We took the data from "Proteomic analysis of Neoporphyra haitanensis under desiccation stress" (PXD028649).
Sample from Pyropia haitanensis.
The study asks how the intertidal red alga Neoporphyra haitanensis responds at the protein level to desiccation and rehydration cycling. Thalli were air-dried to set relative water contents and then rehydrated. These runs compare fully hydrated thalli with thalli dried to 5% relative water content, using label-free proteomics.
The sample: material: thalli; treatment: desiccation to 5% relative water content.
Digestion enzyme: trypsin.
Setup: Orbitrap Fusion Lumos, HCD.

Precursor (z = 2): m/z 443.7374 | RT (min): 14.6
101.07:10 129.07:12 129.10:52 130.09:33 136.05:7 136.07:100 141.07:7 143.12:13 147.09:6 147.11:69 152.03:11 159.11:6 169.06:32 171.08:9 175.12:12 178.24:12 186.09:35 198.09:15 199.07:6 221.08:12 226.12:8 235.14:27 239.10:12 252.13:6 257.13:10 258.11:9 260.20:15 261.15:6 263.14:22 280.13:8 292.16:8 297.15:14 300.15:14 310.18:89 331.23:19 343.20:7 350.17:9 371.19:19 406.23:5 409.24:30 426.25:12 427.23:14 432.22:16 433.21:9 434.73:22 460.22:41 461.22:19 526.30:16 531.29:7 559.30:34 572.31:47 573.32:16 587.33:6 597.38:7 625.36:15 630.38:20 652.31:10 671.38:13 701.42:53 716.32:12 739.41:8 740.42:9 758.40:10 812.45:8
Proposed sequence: QSVYVYK
Chance of being right: 99%
Other possibilities: n/a
Modified residues: none | Elemental formula: C42H63N9O12 | Calculated mass: 885.4596 Da | Error: +0.7 ppm | Intensity explained: 52% | Cleavages seen: 6 of 6 | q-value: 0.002
Marked peaks: 101.07 a1 | 129.10 y1-H2O | 130.09 y1-NH3 | 136.07 imm Y | 147.11 y1 | 198.09 b2-H2O | 235.14 internal-VY-CO | 263.14 internal-VY | 292.16 y2-H2O | 297.15 b3-H2O | 310.18 y2 | 350.17 internal-SVY | 371.19 y6-NH3++ | 409.24 y3 | 434.73 p-H2O++ | 460.22 b4-H2O | 572.31 y4 | 671.38 y5 | 758.40 y6